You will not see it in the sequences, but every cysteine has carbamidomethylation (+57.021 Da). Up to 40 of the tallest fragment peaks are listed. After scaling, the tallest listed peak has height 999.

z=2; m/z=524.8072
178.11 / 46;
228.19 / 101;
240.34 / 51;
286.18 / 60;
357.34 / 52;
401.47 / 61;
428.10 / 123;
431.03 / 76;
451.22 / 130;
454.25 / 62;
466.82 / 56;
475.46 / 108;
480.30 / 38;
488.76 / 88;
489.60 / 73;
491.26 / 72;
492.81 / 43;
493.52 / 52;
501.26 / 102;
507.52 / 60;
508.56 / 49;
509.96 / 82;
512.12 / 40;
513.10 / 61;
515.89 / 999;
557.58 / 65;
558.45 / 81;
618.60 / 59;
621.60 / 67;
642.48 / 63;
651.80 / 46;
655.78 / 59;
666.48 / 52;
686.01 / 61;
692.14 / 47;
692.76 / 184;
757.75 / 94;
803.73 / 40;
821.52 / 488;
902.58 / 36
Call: VKEALTM[Oxidation]LK [99%]
Mods: oxidation on M7
Precursor mass error: +0.0 ppm
Order taken from the database: L5-T6, M7-L8
Peak identities:
621.60 → y5
692.76 → y6
821.52 → y7
475.46 → y8^2+
228.19 → b2
357.34 → b3
428.10 → b4
642.48 → b6
902.58 → b8
491.26 → y4-17
515.89 → prec-18^2+

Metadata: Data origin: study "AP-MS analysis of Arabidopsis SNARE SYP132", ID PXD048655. Sample source (organism): Arabidopsis thaliana. Recorded for this sample: material: plasma membrane fraction, GFP-trap co-immunoprecipitate. Peptides were generated by digestion with trypsin. Spectra were acquired by CID fragmentation; the instrument was LTQ Orbitrap Elite. Fragment tolerance: 0.5 m/z.